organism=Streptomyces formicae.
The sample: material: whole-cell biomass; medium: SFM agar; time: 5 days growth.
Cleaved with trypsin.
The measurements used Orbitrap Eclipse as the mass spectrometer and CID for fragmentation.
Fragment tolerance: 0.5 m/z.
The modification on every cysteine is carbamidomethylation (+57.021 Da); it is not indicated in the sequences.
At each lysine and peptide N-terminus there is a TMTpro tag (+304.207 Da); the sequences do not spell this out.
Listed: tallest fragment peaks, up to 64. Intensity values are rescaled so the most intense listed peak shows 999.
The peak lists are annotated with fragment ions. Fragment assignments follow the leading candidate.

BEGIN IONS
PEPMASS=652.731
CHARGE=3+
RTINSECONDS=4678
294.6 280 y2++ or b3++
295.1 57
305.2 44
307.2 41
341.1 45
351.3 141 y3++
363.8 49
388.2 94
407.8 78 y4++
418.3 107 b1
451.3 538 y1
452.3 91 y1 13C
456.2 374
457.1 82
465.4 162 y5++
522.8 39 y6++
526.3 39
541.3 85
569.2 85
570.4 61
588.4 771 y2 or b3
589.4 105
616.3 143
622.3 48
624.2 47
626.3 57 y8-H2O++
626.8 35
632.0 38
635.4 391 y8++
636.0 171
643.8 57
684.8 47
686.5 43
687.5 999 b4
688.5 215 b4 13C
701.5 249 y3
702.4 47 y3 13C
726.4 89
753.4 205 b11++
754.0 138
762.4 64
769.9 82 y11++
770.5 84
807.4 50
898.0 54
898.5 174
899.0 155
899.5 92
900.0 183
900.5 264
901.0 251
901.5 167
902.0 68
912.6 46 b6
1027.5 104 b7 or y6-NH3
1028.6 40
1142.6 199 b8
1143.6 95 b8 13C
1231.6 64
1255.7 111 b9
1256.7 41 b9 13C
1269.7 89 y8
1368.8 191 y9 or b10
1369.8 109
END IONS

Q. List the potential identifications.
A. IGLVPQDDILHK
Conf.: very high, 99%

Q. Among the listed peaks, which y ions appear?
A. y1, y3, y4, y5, y6, y8 and y11.

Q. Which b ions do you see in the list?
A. b1, b4, b6, b8, b9 and b11.

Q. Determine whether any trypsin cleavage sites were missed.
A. There are none.